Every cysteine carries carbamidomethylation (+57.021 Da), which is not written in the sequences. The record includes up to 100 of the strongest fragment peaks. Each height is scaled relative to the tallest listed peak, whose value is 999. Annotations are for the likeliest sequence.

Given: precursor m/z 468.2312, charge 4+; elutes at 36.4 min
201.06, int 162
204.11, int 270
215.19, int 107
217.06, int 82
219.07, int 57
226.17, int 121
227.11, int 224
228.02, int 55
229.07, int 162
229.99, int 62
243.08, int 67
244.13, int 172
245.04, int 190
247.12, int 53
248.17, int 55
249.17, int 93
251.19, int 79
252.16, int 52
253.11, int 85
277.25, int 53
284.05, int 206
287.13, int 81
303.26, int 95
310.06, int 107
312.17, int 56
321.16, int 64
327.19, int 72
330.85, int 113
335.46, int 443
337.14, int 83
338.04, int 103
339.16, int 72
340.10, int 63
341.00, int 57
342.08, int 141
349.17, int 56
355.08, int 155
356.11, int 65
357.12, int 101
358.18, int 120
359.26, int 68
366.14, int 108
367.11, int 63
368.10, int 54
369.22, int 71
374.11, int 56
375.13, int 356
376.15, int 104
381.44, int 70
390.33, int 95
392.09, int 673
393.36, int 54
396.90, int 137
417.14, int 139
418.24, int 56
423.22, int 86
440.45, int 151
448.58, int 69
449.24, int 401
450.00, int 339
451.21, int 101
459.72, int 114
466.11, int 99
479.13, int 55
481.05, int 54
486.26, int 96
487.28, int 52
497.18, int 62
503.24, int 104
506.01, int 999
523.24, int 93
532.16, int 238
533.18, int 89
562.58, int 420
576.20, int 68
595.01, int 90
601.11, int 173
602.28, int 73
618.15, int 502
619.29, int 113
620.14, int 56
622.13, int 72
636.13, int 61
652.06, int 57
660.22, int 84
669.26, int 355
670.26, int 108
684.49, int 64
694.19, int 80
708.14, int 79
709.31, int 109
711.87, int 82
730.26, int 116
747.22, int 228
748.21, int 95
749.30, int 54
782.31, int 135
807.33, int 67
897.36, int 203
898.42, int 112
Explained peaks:
y2+ +GK: 204.11
y3+ +V: 303.26
y4+ +N: 417.14
y5+ +D: 532.16
y6+ +H: 669.26
y7+ +L: 782.31
y8+ +D: 897.36
y8++: 449.24
y9++ +L: 506.01
y10++ +L: 562.58
b2+ +KD: 244.13
b3+ +M: 375.13
b4+ +Q: 503.24
b5+ +D: 618.15
b6+ +E: 747.22
b6++: 374.11
b3-H2O+: 357.12
b5-NH3+ or b10++: 601.11
b3+ M+1: 376.15
y5+ M+1: 533.18
b5+ M+1: 619.29
y6+ M+1: 670.26
y8+ M+1: 898.42
Candidate sequences:
- KDMQDELLDLHDNVGK | 0.99
Elemental formula: C78H128N22O29S
Precursor error: +1.0 ppm
Explained intensity: 41%
Cleavages seen: 13 of 15
Observed mass: 1868.896 Da

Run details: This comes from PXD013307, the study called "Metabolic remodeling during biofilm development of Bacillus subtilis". Material from Bacillus subtilis subsp. subtilis NCIB 3610 = ATCC 6051 = DSM 10 was analysed. Recorded for this sample: strain: NCIB 3610; material: pellicle biofilm cells; time: 32 h. Protease: trypsin. Fragment ions were generated by HCD. Low-resolution MS/MS; allow 0.5 m/z on fragment masses.